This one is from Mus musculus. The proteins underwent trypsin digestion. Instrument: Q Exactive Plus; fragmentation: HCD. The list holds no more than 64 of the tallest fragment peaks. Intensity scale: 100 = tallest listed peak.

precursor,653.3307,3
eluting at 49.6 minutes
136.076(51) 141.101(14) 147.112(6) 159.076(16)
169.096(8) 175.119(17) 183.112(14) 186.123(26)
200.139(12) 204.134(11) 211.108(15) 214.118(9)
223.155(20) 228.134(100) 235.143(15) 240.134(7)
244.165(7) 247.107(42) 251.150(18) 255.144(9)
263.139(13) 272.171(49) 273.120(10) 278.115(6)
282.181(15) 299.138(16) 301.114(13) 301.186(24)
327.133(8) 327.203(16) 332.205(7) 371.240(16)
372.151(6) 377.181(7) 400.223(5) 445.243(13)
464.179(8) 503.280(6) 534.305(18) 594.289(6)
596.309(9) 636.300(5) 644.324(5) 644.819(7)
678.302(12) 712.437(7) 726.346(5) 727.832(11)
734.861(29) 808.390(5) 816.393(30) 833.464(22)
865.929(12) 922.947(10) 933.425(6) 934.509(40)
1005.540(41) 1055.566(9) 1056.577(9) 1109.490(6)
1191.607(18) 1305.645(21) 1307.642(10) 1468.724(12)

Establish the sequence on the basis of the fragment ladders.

For precursor m/z 653.3307 and charge 3+: neutral mass 1956.970 Da.

y ladder as read from the C-terminus, with water plus a proton (19.018) as the base:
y1 175.119: +156.101 = R
y2 272.171: +97.052 = P
y3 371.240: +99.069 = V
y4 534.305: +163.065 = Y
y ion 833.464: +299.159 = maybe L/I + W; order not shown
y ion 934.509: +101.045 = T
y ion 1005.540: +71.031 = A
y ion 1191.607: +186.067 = E(+57.02)
y ion 1305.645: +114.038 = N
y ion 1468.724: +163.079 = Y
Subtracting the last y ion from MH+: 489.25 = residues not identified by this step

b ions read from the N-terminal end; the starting point is a proton (1.007):
b2 228.134: +227.127 = maybe A + R, or L/I + N, or Q + V; order not shown
b3 327.203: +99.069 = V

b 327.203 plus y 1468.724 differs from the neutral mass plus two protons by 163.06 = Y

These singly charged ions give only part of the sequence: [227.127]VYYNE(cam)AT[299.159]YVPR.

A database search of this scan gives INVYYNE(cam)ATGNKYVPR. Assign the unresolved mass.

227.127 Da is IN, whose residues add up to 227.127.
299.159 Da is GNK, whose residues add up to 299.159.
Peptide mass: 1956.969 Da (calculated).

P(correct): 90%
Matched peaks:
  228.134 b2
  136.076 imm(Y)
  272.171 y2
  1005.540 y9
  934.509 y8
  816.393 y13^2
  734.861 y12^2
  186.123 y3^2
  833.464 y7
  1305.645 y11
  1191.607 y10
  534.305 y4
  175.119 y1
  327.203 b3
  299.138 YY-CO internal
  159.076 TG internal
  371.240 y3
  211.108 b2-NH3
  235.143 VY-CO internal
  263.139 VY internal
  301.114 NE(cam) internal
  1468.724 y12
  200.139 a2
  865.929 y14^2
  922.947 y15^2
  273.120 TGN internal
  214.118 NV internal
  596.309 y10^2
  255.144 y2-NH3
  464.179 YNE(cam) internal
  327.133 YY internal
  377.181 NVY internal
  644.819 y11-NH3^2
  503.280 y9^2
  372.151 NE(cam)A internal
  278.115 YN internal
  644.324 y11-H2O^2
  636.300 b5-NH3
  726.346 y12-NH3^2